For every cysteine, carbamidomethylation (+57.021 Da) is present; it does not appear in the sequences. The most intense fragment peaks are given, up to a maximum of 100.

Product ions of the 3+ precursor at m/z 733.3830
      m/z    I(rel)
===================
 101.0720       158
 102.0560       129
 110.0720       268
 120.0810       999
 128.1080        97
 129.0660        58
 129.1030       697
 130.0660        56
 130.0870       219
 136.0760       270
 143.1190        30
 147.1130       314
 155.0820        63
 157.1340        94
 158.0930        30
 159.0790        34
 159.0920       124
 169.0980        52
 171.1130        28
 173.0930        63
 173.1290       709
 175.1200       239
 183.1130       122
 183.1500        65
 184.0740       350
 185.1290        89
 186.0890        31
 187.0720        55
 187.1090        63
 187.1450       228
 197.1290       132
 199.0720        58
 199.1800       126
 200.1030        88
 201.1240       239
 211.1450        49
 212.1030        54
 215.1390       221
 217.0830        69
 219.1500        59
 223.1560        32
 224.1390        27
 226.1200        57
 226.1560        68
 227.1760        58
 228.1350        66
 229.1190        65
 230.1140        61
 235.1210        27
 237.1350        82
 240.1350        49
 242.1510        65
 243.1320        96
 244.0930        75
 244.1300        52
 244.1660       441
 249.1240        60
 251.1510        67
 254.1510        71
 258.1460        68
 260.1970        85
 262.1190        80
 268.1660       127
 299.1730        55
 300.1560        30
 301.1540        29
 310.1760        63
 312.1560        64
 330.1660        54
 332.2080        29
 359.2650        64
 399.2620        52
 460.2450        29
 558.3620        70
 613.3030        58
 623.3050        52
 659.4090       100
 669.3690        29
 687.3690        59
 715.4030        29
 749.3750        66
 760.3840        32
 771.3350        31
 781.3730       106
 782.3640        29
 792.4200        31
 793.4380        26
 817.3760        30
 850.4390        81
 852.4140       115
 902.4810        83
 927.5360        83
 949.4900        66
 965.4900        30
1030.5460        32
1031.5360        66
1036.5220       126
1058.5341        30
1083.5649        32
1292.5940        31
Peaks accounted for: 147.1130 -> y1 +K, 260.1970 -> y2 +I, 359.2650 -> y3 +V, 244.1660 -> y4^2+ +Q, 558.3620 -> y5 +A, 659.4090 -> y6 +T, 1031.5360 -> y9 +ENE, 201.1240 -> b2 +SI, 715.4030 -> b7, 129.1030 -> y1-H2O, 130.0870 -> y1-NH3, 183.1130 -> b2-H2O, 173.1290 -> a2, 240.1350 -> internal IGS-H2O, 258.1460 -> internal IGS, 299.1730 -> internal AQV, 312.1560 -> internal ITD-H2O, 330.1660 -> internal ITD, 101.0720 -> Q immonium, 102.0560 -> E immonium, 120.0810 -> F immonium
Top candidate: SITDKIGSFFAENETAQVIK (very high)
PTMs: none
Chemical formula: C98H156N24O33
Error: +0.2 ppm
From protein: Mitochondrial import inner membrane translocase subunit TIM44 (tim44, Q1K930)
Protein positions: 352-371
Observed mass: 2197.127 Da

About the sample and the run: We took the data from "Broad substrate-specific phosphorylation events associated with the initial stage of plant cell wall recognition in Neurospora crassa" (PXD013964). Sample species: Neurospora crassa. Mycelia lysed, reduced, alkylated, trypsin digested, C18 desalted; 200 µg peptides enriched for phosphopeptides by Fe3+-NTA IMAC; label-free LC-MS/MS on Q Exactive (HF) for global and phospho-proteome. Sample details: strain: FGSC 2489; genotype: wild type; medium: Vogel's salts, pre-grown on 2% sucrose; treatment: D-xylose; dose: 2 mM; time: 2 minute. The enzyme used for digestion was trypsin.